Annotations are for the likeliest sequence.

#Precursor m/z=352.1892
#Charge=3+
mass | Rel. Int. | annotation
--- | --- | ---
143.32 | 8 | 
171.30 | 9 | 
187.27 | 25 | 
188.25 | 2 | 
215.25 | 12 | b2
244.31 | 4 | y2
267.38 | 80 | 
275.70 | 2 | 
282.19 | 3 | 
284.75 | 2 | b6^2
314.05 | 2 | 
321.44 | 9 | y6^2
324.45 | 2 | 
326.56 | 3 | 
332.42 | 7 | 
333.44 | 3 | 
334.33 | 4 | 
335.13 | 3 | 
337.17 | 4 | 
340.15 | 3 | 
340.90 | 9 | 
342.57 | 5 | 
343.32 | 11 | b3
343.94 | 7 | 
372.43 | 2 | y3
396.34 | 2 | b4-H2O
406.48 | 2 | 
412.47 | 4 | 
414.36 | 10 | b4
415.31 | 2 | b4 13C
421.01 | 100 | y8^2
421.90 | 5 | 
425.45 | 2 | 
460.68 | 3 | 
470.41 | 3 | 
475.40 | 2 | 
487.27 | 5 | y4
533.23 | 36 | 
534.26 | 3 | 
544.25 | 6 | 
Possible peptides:
#1 DVKAPGDQPK	0.99
PTMs: none; Chemical formula: C45H75N13O16; Monoisotopic mass: 1053.5455 Da; Mass error: +0.3 ppm; Explained intensity: 39%; Cleavages seen: 6 of 9; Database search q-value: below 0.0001; Order not shown by the fragments: D1-V2, P5-G6, P9-K10

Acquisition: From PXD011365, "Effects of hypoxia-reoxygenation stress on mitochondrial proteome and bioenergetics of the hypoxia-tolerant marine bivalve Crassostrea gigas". Derived from Magallana gigas. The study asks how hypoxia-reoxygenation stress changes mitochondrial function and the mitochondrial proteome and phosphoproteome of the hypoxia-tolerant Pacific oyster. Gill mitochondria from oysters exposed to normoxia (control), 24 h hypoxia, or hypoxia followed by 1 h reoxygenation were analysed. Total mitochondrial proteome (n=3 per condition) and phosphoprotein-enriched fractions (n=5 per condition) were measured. The peptides result from digestion with trypsin. Expect fragment mass errors of up to 0.5 m/z.